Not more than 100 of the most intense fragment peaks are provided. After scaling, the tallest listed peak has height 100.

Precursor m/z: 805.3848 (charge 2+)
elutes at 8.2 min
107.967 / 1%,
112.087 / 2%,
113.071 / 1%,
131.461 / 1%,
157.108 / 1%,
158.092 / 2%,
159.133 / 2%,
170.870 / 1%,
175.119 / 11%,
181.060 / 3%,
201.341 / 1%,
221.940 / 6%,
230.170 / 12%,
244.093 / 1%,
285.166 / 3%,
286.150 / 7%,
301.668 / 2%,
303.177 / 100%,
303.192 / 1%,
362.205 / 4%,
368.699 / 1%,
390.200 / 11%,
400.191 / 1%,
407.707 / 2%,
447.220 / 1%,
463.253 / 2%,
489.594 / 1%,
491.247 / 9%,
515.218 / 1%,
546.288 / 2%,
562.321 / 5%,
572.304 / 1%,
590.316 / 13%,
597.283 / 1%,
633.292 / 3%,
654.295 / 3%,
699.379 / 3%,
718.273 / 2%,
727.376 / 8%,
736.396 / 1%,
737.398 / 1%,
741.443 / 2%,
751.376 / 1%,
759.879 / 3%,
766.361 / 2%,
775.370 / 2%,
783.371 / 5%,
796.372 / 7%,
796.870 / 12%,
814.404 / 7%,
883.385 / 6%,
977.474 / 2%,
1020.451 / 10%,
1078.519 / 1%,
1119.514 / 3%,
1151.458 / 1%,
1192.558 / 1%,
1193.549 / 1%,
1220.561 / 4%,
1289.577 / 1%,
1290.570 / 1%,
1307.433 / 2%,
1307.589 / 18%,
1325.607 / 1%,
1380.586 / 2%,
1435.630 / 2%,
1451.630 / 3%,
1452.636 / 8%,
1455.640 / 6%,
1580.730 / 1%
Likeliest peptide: (tmt)-C(cam)TVHSYTNDQR
Match probability: 99%
Mods: a TMT 6/10/11-plex tag on the N-terminus and carbamidomethylation on C1
Calculated monoisotopic mass: 1608.7517 Da
Precursor mass error: +2.1 ppm
Share of listed intensity explained: 78%
Source protein: Glyceraldehyde-3-phosphate dehydrogenase (gap, A0A6P1ZJK8)
Position in protein: 179-189
Observed mass: 1608.755 Da
Specificity: one end was not made by the enzyme
Annotation: y1 = 175.119; y2 = 303.177; y5 = 633.292; y7 = 883.385; y8 = 1020.451; y9 = 1119.514; y10 = 1220.561; b1 = 390.200; b2 = 491.247; b3 = 590.316; b4 = 727.376; b5 = 814.404; b5^2 = 407.707; b6 = 977.474; b7 = 1078.519; b8 = 1192.558; b9 = 1307.589; b9^2 = 654.295; b10 = 1435.630; y1-18 = 157.108; y1-17 = 158.092; y2-18 = 285.166; y2-17 = 286.150; y3-18 = 400.191; y4-17 = 515.218; b3-18 = 572.304; b9-18 = 1289.577; b9-17 = 1290.570; a1 = 362.205; a2 = 463.253; a3 = 562.321; a4 = 699.379; prec-17^2 = 796.870; int DQ = 244.093; immonium R-17 = 112.087; intact tag = 230.170

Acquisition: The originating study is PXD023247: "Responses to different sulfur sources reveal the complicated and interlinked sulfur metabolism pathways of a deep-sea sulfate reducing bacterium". The sample originates from Oceanidesulfovibrio marinus. A sulfate-reducing bacterium isolated from deep-sea cold seep sediment was grown in sulfate-reducing medium with different added sulfur sources (sulfate, thiosulfate, sulfite, sulfide) or incubated in situ at a cold seep versus the laboratory, and its proteome was compared by TMT-labelled quantitative proteomics. The runs are high-pH reverse-phase fractions of a pooled TMT-labelled peptide mixture. Proteolytic enzyme: trypsin. MS/MS on Q Exactive Plus, fragmentation by HCD.